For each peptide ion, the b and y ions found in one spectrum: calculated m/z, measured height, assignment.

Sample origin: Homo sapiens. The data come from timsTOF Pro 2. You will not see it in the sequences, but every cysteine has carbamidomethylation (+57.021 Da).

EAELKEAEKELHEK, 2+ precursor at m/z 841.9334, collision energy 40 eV
276.1554 95 y2
330.1296 39 b3
413.2143 34 y3
443.2137 53 b4
526.2984 100 y4
571.3086 75 b5
655.3409 88 y5
700.3512 66 b6
771.3883 54 b7
783.4359 41 y6
900.4309 12 b8
912.4785 14 y7
983.5156 33 y8
1112.5582 41 y9
1240.6532 37 y10
1270.6525 30 b11
1353.7373 46 y11
1407.7114 27 b12

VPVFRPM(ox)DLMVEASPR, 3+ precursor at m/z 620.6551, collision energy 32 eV
422.2309 28 b7 2+
430.2408 16 y4
443.2653 38 b4
559.2834 91 y5
601.8066 100 b10 2+
658.3519 7 y6
782.8842 41 y13 2+
832.4184 19 y14 2+
843.4231 17 b15 2+
880.9448 24 y15 2+
958.4815 18 b8

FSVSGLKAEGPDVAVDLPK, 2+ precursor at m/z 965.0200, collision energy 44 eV
244.1656 100 y2
357.2496 60 y3
472.2766 49 y4
571.3450 41 y5
790.4457 47 b8
953.5302 25 y9
1210.6313 31 y12
1457.7634 95 b15
1572.7904 22 b16

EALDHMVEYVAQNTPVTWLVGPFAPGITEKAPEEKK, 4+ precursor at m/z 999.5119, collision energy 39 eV
544.7395 24 b9 2+
594.2737 52 b10 2+
630.3457 28 y5
663.8668 9 y12 2+
693.8215 82 b12 2+
701.3828 56 y6
796.3658 22 b7
801.3669 10 b14 2+
821.4460 9 y15 2+
829.4778 24 y7
849.9567 95 y16 2+
899.4909 100 y17 2+
925.4084 34 b8
958.5204 24 y8
1049.0726 50 y19 2+
1088.4717 35 b9
1099.5964 34 y20 2+
1187.5402 42 b10
1197.6570 40 y22 2+
1248.1809 39 y23 2+
1305.2023 48 y24 2+
1326.7263 10 y12
1404.7501 10 y26 2+
1500.6787 20 b13
1601.7264 41 b14

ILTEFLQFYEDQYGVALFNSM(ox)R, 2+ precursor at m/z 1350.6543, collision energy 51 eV
409.1864 83 y3
523.2293 77 y4
604.3341 20 b5
670.2977 94 y5
717.4182 17 b6
783.3818 34 y6
845.4767 38 b7
854.4189 86 y7
953.4873 100 y8
992.5452 16 b8
1010.5088 45 y9
1155.6085 16 b9
1173.5721 58 y10
1416.6576 44 y12
1545.7002 66 y13

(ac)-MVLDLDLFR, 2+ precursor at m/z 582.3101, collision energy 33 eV
273.1267 26 b2
435.2714 100 y3
663.3824 12 y5
778.4094 24 y6
891.4935 42 y7

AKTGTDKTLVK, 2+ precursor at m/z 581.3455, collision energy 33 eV
246.1812 100 y2
301.1870 50 b3
359.2653 64 y3
460.3130 51 y4
574.2831 32 b6
588.4079 39 y5
702.3781 27 b7
703.4349 12 y6
804.4825 11 y7
861.5040 58 y8
916.5098 43 b9
962.5517 48 y9
1015.5782 39 b10

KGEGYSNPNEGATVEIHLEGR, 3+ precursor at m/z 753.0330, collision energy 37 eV
306.1666 58 y5 2+
315.1663 11 b3
361.1830 61 y3
368.6667 13 b7 2+
427.2299 46 y7 2+
474.2671 71 y4
476.7642 77 y8 2+
527.2880 35 y9 2+
535.2511 90 b5
538.7358 10 b10 2+
562.8066 11 y10 2+
567.2465 48 b11 2+
591.3173 20 y11 2+
602.7651 68 b12 2+
611.3260 84 y5
622.2831 39 b6
653.2889 38 b13 2+
702.8231 49 b14 2+
712.8600 40 y13 2+
724.4100 57 y6
736.3260 77 b7
761.3864 39 y14 2+
767.3444 13 b15 2+
823.8865 12 b16 2+
853.4526 58 y7
892.4159 100 b17 2+
947.4218 10 b9
952.5211 44 y8
1013.4792 22 b19 2+
1041.9900 46 b20 2+
1053.5687 25 y9
1064.9983 44 y20 2+
1076.4644 39 b10
1124.6058 50 y10
1133.4858 21 b11
1181.6273 74 y11
1204.5229 10 b12
1305.5706 11 b13
1310.6699 24 y12
1404.6390 11 b14
1533.6816 25 b15

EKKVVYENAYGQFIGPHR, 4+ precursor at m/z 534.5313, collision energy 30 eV
290.1717 25 y5 2+
312.1779 23 y2
386.2398 10 b3
409.2306 35 y3
427.7352 33 y7 2+
456.2459 4 y8 2+
466.2521 100 y4
485.3082 10 b4
531.2849 17 b9 2+
573.2961 26 y10 2+
579.3362 38 y5
584.3766 22 b5
694.8389 4 y12 2+
726.4045 17 y6
747.4399 16 b6
854.4631 13 y7
876.4825 4 b7
911.4846 25 y8
912.4700 8 b16 2+
1061.5626 15 b9
1074.5480 15 y9
1145.5851 4 y10
1281.6473 18 b11

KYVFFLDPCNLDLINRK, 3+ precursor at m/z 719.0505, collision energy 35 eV
292.1656 33 b2
303.2139 7 y2
379.7296 67 y6 2+
391.2340 7 b3
417.2568 54 y3
436.2716 49 y7 2+
457.2445 25 b7 2+
530.3409 29 y4
538.3024 7 b4
573.3084 32 y9 2+
621.8348 100 y10 2+
643.4250 48 y5
679.3483 29 y11 2+
685.3708 16 b5
735.8903 22 y12 2+
758.4519 34 y6
809.4245 27 y13 2+
871.5359 26 y7
882.9587 71 y14 2+
913.4818 16 b7
932.4929 24 y15 2+
985.5789 50 y8
1010.5346 7 b8
1014.0246 37 y16 2+
1145.6095 7 y9
1242.6624 8 y10
1284.6082 15 b10
1357.6892 27 y11
1470.7733 27 y12
1617.8418 17 y13

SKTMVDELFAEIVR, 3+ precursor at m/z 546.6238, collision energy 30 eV
274.1874 56 y2
387.2714 55 y3
516.3140 100 y4
547.2908 61 b5
587.3511 71 y5
626.2999 14 b11 2+
662.3178 45 b6
732.3762 50 b13 2+
734.4196 65 y6
791.3604 30 b7
904.4445 12 b8
1251.5925 25 b11